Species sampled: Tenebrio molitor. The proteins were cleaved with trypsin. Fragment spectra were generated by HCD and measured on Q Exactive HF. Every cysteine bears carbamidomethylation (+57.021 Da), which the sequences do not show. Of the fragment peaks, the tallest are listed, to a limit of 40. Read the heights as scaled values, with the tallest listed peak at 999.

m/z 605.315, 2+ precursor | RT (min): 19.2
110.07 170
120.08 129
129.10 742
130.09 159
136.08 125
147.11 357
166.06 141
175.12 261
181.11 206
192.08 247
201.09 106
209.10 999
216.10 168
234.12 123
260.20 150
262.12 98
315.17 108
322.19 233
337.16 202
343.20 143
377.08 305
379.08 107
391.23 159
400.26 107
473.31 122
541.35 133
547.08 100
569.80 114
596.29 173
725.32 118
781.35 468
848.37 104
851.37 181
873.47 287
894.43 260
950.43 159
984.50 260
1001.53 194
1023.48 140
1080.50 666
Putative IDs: {"AHQGEVDNVIK": 0.99}
Elemental formula: C51H84N16O18; Monoisotopic mass: 1208.6149 Da; Explained intensity: 49%; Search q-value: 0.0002; Neutral mass: 1208.615 Da; Stretches of unproven order: G4-E5, V6-D7
What each peak is: 209.10 b2; 129.10 y1-H2O; 147.11 y1; 873.47 y8; 984.50 y9-NH3; 181.11 a2; 337.16 b3; 1001.53 y9; 851.37 b8; 110.07 imm(H); 130.09 y1-NH3; 950.43 b9; 260.20 y2; 473.31 y4; 569.80 y10++; 262.12 b5++